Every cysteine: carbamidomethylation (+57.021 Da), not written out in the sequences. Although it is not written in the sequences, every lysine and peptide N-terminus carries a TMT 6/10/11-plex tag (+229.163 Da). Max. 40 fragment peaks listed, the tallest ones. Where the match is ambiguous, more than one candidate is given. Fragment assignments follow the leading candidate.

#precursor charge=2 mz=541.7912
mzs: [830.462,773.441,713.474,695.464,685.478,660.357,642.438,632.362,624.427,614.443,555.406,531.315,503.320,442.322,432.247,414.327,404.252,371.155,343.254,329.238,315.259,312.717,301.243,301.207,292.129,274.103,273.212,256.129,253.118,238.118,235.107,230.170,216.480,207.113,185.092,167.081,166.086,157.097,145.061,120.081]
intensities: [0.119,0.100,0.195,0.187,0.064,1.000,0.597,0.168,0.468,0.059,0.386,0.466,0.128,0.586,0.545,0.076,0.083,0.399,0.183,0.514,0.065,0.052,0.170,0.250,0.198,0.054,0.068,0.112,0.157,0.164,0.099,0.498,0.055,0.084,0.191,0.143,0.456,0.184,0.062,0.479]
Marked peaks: 166.086 = y1 +F | 253.118 = y2 +S | 301.207 = b1 +A | 432.247 = b2 +M | 531.315 = b3 +V | 660.357 = b4 +E | 773.441 = b5 +L | 830.462 = b6 +G | 235.107 = y2-H2O | 292.129 = y3-H2O | 273.212 = a1 | 404.252 = a2 | 503.320 = a3 | 632.362 = a4 | 145.061 = internal GS | 120.081 = immonium F | 230.170 = whole tag
ID: AMVELGSF
Estimated probability: 0.99
Elemental formula: C46[13C]4H80N9[15N]O14S
Calculated mass: 1081.5681 Da
Precursor mass error: -0.2 ppm
Explained intensity: 49%
Protein: Hemocyanin type 1 (A0A7R6RYX0)
Position in protein: 3361-3368
Observed mass: 1081.568 Da

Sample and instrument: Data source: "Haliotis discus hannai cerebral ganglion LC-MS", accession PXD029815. Organism of origin: Haliotis discus hannai. The sample: run type: fraction series; material: cerebral ganglion; time of day: 00:00 (group D) and 12:00 (group L) mixed in TMT set. Proteolysis: trypsin. Spectra from LTQ FT, fragmentation method HCD.